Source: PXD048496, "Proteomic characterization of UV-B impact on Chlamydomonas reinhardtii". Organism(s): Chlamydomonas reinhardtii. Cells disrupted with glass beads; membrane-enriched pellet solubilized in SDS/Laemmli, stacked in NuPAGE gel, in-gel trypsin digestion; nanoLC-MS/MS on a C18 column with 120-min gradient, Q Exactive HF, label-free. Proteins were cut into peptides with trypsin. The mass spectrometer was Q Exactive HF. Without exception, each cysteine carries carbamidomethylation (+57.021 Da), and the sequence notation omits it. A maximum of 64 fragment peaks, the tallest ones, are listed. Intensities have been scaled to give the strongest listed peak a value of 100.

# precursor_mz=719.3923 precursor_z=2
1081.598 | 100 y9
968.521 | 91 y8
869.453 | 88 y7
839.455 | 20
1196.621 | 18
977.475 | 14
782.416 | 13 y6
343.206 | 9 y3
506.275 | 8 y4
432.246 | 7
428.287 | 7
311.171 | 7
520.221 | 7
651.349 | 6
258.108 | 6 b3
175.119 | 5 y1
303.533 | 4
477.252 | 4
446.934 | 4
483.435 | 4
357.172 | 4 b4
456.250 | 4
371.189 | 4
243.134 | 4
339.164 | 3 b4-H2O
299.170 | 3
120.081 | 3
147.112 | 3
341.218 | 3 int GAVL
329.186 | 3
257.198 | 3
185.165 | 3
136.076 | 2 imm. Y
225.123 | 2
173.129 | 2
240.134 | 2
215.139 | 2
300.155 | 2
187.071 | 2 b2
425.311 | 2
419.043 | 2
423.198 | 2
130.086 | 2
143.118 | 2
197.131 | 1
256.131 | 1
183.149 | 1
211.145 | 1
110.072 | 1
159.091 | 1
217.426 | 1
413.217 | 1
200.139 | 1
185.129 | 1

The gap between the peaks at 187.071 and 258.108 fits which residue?
Difference 71.037, in line with alanine (A) (residue mass 71.037).

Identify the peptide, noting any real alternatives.
EGAVLVSYLYPAR
How sure: 0.99

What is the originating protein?
NAD(P) transhydrogenase, mitochondrial (CHLRE_01g054500v5, A8JCP5), residues 154 to 166.